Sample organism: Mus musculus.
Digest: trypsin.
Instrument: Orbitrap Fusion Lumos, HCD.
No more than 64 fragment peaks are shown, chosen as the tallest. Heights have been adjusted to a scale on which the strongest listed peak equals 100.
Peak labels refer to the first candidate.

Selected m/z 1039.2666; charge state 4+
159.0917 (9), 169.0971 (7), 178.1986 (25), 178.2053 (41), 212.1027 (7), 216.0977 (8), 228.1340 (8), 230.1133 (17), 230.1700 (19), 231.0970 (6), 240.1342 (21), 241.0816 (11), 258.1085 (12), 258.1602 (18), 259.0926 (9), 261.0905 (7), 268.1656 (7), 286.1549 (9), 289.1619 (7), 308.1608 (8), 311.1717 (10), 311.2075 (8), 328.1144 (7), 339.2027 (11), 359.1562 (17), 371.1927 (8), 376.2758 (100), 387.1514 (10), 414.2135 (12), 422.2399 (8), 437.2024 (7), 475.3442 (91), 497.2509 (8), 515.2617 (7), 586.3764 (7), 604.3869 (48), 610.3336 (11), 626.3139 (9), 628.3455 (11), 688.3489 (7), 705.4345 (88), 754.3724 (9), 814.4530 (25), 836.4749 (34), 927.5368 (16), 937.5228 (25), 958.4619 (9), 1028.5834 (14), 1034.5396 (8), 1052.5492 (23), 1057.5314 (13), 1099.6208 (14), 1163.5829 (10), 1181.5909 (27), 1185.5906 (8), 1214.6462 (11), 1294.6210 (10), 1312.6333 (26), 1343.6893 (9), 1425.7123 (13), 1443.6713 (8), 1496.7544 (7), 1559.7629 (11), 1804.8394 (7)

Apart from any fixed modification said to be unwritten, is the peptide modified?
Yes, specifically a TMT 6/10/11-plex tag on K34.

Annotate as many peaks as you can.
  376.28 y1 +K[TMT6plex]
  475.34 y2 +V
  604.39 y3 +E
  705.43 y4 +T
  836.47 y5 +M
  937.52 y6 +T
  1052.55 y7 +D
  1181.59 y8 +E
  1312.63 y9 +M
  1425.71 y10 +L
  1496.75 y11 +A
  286.15 b2 +WV
  414.21 b3 +Q
  515.26 b4 +T
  628.35 b5 +L
  958.46 b8 +SDQ
  1057.53 b9 +V
  1185.59 b10 +Q
  1443.67 b12 +EE
  586.38 y3-H2O
  1034.54 y7-H2O
  1163.58 y8-H2O
  1294.62 y9-H2O
  497.25 b4-H2O
  610.33 b5-H2O
  258.16 a2
  212.10 int. QT-H2O
  216.10 int. QS
  228.13 int. VQ
  230.11 int. QT
  231.10 int. TE
  241.08 int. EE-H2O
  258.11 int. QE
  259.09 int. EE
  261.09 int. ME
  359.16 int. TQE
  371.19 int. ELQ
  387.15 int. QEE
  159.09 imm W
  230.17 cleaved tag

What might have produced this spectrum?
WVQTLSDQVQEELQSSQVTQELTALMEDTMTEVK[TMT6plex]
Estimated confidence: confident
Could also be: none

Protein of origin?
Apolipoprotein E (Apoe, P08226), residues 49 to 82.

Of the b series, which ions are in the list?
b2, b3, b4, b5, b8, b9, b10 and b12.

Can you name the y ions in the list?
y1, y2, y3, y4, y5, y6, y7, y8, y9, y10 and y11.

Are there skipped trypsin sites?
Count: 0.